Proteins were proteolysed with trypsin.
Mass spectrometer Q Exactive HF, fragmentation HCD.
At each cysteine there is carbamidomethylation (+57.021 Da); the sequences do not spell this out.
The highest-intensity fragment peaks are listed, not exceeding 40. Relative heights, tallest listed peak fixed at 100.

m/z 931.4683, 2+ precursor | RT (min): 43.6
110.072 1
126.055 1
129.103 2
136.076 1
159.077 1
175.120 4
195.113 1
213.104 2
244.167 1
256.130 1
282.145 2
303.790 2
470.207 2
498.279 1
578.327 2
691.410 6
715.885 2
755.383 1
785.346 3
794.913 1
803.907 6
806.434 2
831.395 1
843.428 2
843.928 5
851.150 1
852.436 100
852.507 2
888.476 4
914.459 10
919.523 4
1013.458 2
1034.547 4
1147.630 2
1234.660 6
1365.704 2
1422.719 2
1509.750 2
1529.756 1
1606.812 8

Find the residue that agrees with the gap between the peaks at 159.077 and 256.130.
Gap of 97.053 observed, consistent with residue mass 97.053 for proline (P).

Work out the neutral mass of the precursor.
Mass (neutral) 1860.922 Da, computed as (m/z − 1.00728) × 2.

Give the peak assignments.
175.12 (y1), 578.33 (y5), 691.41 (y6), 806.43 (y7), 919.52 (y8), 1034.55 (y9), 1147.63 (y10), 1234.66 (y11), 1365.70 (y12), 1422.72 (y13), 1509.75 (y14), 755.38 (y14^2), 1606.81 (y15), 803.91 (y15^2), 852.44 (y16^2), 159.08 (b2), 256.13 (b3), 794.91 (y15-H2O^2), 843.43 (y16-H2O^2), 843.93 (y16-NH3^2), 195.11 (internal PP), 282.15 (internal PPS), 470.21 (internal PPSGM)

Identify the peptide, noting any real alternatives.
  SAPPSGMSIDIDISTSKR 99%

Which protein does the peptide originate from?
Major antigen-like (LOC116302485, A0A6P8ILG1, Actinia tenebrosa), residues 2034 to 2051.

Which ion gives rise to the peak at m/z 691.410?
The peak at m/z 691.410 is assigned to y6, which represents the last 6 residues (ISTSKR), charge 1+.

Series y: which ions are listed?
y1, y5, y6, y7, y8, y9, y10, y11, y12, y13, y14, y15 and y16.

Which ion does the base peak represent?
Peak m/z 852.436 -> y16^2: the last 16 residues (PPSGMSIDIDISTSKR), charge 2+.